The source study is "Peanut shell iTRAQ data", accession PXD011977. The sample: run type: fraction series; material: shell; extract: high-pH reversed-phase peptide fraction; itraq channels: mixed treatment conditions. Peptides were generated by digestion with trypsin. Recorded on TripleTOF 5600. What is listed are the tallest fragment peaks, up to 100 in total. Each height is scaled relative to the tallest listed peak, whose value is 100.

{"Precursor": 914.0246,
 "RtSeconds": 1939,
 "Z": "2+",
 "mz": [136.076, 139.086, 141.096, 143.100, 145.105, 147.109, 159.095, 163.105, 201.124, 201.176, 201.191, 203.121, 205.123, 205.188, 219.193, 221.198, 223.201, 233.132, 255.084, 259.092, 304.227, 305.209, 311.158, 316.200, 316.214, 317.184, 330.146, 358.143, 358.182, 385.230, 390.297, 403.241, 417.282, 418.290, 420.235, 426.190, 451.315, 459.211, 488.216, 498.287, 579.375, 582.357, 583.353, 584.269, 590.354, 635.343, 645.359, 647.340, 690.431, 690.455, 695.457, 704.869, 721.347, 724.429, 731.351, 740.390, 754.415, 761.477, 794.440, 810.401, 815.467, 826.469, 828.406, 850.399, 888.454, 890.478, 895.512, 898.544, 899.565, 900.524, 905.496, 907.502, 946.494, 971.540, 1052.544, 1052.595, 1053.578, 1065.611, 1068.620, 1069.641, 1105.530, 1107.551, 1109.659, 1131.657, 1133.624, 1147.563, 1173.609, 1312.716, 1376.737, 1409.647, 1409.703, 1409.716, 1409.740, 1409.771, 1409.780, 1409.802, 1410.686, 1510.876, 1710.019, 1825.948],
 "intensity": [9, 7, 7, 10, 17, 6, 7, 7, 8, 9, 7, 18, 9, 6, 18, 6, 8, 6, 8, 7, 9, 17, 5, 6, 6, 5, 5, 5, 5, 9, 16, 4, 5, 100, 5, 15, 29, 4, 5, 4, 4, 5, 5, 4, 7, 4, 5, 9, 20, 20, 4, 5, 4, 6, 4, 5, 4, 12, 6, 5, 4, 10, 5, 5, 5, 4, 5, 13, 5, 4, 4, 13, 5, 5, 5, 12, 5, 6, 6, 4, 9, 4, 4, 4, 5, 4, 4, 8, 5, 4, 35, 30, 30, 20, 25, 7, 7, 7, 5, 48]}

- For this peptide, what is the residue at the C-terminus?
  Lysine [K].

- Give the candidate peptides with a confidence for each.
  (itraq8)-LPPYPEMIMK(itraq8) [fairly confident, 95%]

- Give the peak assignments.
  y1 451.315
y2 582.357
y4 826.469
y6 1052.595
y8 1312.716
y9 1409.740
b1 418.290
b9 1376.737
a1 390.297
precursor-17^2 905.496
int(PEM) 358.143
int(PPYPE) 584.269
imm(Y) 136.076
intact tag 305.209

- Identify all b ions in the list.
  b1 and b9.

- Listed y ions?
  y1, y2, y4, y6, y8 and y9.

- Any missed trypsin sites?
  No missed sites.

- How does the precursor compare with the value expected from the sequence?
  Against the calculated m/z of 914.0221, the error is +2.8 ppm.